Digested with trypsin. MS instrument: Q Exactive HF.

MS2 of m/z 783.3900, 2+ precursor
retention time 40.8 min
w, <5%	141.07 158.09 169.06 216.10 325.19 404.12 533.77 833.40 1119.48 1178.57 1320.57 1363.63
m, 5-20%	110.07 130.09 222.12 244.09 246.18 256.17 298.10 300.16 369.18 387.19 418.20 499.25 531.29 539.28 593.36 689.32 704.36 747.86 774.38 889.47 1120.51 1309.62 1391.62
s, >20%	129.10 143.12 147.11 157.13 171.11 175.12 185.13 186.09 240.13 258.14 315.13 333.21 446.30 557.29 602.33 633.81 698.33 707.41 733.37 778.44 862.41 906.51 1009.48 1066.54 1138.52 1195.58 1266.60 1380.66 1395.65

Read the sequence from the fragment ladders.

The 2+ precursor ion, m/z 783.3900, has neutral mass 1564.765 Da.

From a start of water plus a proton (19.018), the y ions read from the C-terminal end:
y1 175.12: +156.10 = R
y3 418.20: +243.08 = a gap that fits D + Q, or E + N (order open)
y4 531.29: +113.09 = L/I
y5 602.33: +71.04 = A
y6 733.37: +131.04 = M
y7 862.41: +129.04 = E
y8 1009.48: +147.07 = F
y9 1138.52: +129.04 = E
y10 1266.60: +128.08 = K
y11 1395.65: +129.05 = E
Mass difference, last y ion to MH+: 170.12 = a gap that fits A + V, or G + L/I (order open)

b ladder (N-terminus first), start = proton (1.007):
b2 171.11: +170.10 = a gap that fits A + V, or G + L/I (order open)
b3 300.16: +129.05 = E
b5 557.29: +257.13 = a gap that fits A + W, or E + K, or R + T (order open)
b6 704.36: +147.07 = F
b7 833.40: +129.04 = E

Combined: [170.10 Da]EKEFEMAL[243.08 Da]R. These steps give only the mass of each gap. Any L could be I.

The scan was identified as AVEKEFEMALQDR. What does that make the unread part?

AV weighs 170.106, for the gap of 170.10.
QD weighs 243.086, for the gap of 243.08.
The whole peptide comes to 1564.756 Da, against 1564.765 measured.

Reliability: 0.90
Ion assignments: 175.12 = y1, 418.20 = y3, 531.29 = y4, 602.33 = y5, 733.37 = y6, 862.41 = y7, 1009.48 = y8, 1138.52 = y9, 1266.60 = y10, 633.81 = y10²⁺, 1395.65 = y11, 698.33 = y11²⁺, 747.86 = y12²⁺, 171.11 = b2, 300.16 = b3, 557.29 = b5, 704.36 = b6, 833.40 = b7, 158.09 = y1-NH3, 1120.51 = y9-H2O, 689.32 = y11-H2O²⁺, 539.28 = b5-H2O, 143.12 = a2, 774.38 = p-H2O²⁺, 216.10 = internal QD-CO, 240.13 = internal EK-H2O, 244.09 = internal QD, 258.14 = internal EK, 369.18 = internal EKE-H2O, 387.19 = internal EKE
Looks chimeric with: AIANEC[+57.0215]QANFISVK, 2+, precursor 782.89. Ions: 147.11 = y1, 185.13 = b2, 246.18 = y2, 256.17 = b3, 333.21 = y3, 446.30 = y4, 499.25 = b5, 593.36 = y5, 707.41 = y6, 778.44 = y7, 906.51 = y8, 1066.54 = y9, 1119.48 = b10, 1195.58 = y10, 1309.62 = y11, 1380.66 = y12